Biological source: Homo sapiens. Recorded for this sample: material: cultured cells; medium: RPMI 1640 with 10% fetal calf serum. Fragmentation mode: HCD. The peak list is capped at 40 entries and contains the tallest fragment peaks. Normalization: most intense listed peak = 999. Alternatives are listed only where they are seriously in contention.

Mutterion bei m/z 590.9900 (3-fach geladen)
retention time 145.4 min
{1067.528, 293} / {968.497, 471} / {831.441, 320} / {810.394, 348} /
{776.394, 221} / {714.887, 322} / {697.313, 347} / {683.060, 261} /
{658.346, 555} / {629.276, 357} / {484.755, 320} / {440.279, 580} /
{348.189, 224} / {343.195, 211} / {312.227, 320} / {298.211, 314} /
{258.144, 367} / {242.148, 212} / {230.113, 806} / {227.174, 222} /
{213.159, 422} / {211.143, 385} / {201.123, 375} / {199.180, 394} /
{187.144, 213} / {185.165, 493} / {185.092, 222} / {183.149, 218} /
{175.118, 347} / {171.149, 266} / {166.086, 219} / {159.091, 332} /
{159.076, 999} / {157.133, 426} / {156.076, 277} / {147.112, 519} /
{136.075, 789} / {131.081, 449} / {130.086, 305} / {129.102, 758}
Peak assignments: y1 at 147.112, y7 at 831.441, y8 at 968.497, y8^2 at 484.755, y11^2 at 658.346, y12^2 at 714.887, b2 at 159.076, b3 at 230.113, b4 at 343.195, y1-H2O at 129.102, y1-NH3 at 130.086, y2-H2O at 258.144, a2 at 131.081, int LI-CO at 199.180, int LI at 227.174, int GAL at 242.148, int ALI at 298.211, int IYA at 348.189, immonium Y at 136.075
Sequence: TGALIYAIHAEEILEK, 0.90
Mods: none
Molecular formula: C81H131N19O25
Calculated monoisotopic mass: 1769.9564 Da
Precursor error: -4.6 ppm
Bond coverage: 7 of 15
Protein match: Epithelial membrane protein 3 (EMP3, P54852)
Taxon: Homo sapiens
Precursor neutral mass: 1769.948 Da
Order not shown by the fragments: T1-G2, Y6-I8, A10-E15